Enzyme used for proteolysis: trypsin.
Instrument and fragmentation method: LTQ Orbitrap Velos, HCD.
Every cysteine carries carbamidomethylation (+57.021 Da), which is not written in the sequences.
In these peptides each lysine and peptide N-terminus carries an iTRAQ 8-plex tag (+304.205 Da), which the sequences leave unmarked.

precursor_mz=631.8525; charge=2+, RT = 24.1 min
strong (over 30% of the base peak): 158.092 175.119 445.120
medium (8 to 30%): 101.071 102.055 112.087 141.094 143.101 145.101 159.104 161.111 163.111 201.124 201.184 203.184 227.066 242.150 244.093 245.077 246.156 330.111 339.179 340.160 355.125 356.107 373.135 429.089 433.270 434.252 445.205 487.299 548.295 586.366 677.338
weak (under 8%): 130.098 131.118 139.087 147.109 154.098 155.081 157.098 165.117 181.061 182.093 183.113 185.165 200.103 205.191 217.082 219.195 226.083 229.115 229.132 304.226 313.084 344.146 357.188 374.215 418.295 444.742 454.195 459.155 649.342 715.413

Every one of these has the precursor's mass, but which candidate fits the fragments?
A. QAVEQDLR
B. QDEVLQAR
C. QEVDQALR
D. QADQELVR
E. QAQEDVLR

B, which is QDEVLQAR. Matched b and y ions by option: 2 for A, 9 for B, 3 for C, 2 for D and 2 for E.

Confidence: 0.99
Peaks accounted for:
  101.071 immonium Q
  102.055 immonium E
  112.087 immonium R-NH3
  158.092 y1-NH3+
  175.119 y1+
  229.132 y2-NH3+
  246.156 y2+
  344.146 internal DEV
  357.188 y3-NH3+
  374.215 y3+
  433.270 b1+
  487.299 y4+
  548.295 b2+
  586.366 y5+
  649.342 a3+
  677.338 b3+
  715.413 y6+